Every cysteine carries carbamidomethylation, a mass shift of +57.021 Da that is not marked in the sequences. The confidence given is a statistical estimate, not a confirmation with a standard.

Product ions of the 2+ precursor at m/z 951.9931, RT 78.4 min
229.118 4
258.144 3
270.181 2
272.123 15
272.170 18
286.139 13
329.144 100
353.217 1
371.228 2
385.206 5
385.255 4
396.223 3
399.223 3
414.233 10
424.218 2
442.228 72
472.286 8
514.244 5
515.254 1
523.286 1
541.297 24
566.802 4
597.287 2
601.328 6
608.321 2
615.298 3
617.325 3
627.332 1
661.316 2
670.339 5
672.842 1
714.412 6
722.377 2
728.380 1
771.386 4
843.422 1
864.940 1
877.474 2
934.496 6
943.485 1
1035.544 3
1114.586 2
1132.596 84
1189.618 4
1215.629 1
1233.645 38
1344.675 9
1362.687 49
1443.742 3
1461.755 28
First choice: [Carbamyl]-LDGLVETPTGYIESLPR (0.99)
PTMs: carbamylation on the N-terminus
Mass error: -1.0 ppm
Explained intensity: 95%
From protein: Nucleosome assembly protein 1-like 1 (NAP1L1, P55209)
Organism: Homo sapiens
Precursor neutral mass: 1901.972 Da
Order not fixed by the main ion series: L1-D2, P16-R17
Peak assignments: 329.144 b3; 1132.596 y10; 442.228 b4; 1362.687 y12; 1233.645 y11; 1461.755 y13; 541.297 b5; 272.170 y2; 272.123 b2; 286.139 internal-DGL; 414.233 a4; 1344.675 y12-H2O; 472.286 y4; 714.412 y6; 601.328 y5; 934.496 y8; 670.339 b6; 385.206 internal-DGLV; 229.118 internal-VE; 771.386 b7; 566.802 y10++; 385.255 y3; 1035.544 y9; 399.223 internal-GLVE; 1443.742 y13-H2O; 617.325 y11++; 877.474 y7; 424.218 b4-H2O; 722.377 y13-H2O++; 661.316 internal-PTGYIE; 1114.586 y10-H2O; 608.321 y11-H2O++; 270.181 internal-GLV; 864.940 y16-H2O++; 1215.629 y11-H2O; 523.286 b5-H2O; 943.485 precursor-NH3++; 672.842 y12-H2O++

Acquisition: The specimen is from Homo sapiens. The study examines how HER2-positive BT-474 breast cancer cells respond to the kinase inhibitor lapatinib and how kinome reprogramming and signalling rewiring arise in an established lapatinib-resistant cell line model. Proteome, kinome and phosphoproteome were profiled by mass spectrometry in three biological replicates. Experimental condition: strain: BT-474; material: cultured breast cancer cells; extract: full proteome, hydrophilic strong anion exchange fractionation; fraction: 15. Protease for the digest: trypsin. Which fragmentation method? HCD.